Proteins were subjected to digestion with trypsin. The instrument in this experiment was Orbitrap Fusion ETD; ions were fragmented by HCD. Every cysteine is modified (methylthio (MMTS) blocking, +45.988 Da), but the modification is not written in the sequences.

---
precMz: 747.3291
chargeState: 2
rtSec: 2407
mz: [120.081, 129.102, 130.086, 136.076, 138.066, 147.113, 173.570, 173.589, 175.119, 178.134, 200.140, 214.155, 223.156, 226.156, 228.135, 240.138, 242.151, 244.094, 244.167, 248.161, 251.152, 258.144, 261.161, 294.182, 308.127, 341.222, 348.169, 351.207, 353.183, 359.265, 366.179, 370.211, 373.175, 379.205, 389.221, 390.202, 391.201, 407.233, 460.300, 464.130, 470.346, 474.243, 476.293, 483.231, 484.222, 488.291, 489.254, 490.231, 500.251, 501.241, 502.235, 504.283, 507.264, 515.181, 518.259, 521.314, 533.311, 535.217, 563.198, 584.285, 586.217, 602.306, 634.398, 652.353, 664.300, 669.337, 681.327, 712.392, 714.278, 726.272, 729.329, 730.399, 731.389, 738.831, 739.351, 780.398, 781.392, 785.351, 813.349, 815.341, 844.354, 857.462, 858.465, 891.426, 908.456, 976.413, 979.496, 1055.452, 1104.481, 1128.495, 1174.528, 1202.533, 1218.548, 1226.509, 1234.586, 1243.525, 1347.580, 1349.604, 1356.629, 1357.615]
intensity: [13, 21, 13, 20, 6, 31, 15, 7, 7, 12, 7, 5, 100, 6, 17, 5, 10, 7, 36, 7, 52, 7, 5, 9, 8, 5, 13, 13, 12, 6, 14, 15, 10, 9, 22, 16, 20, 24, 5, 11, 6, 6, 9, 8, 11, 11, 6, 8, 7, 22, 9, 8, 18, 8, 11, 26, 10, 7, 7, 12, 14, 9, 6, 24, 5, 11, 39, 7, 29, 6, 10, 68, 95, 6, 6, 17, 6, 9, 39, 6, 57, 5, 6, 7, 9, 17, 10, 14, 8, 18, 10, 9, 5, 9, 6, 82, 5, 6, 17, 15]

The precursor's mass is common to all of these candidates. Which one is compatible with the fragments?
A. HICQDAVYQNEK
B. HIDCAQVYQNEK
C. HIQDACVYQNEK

Answer: B, HIDCAQVYQNEK.

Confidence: 0.99
Fragment matches:
y1-18	129.102
y1-17	130.086
immonium Y	136.076
y1	147.113
a2	223.156
b2	251.152
y2-18	258.144
b3-18	348.169
b3	366.179
y3-17	373.175
y3	390.202
QVY internal	391.201
DCAQ internal	464.130
y4-18	500.251
y4-17	501.241
b4	515.181
y4	518.259
b5	586.217
y5-17	664.300
y5	681.327
b6	714.278
precursor-17^2	738.831
y6	780.398
a7	785.351
b7	813.349
y7-17	891.426
y7	908.456
b8	976.413
y8	979.496
b9	1104.481
y9	1128.495
y10-17	1226.509
y10	1243.525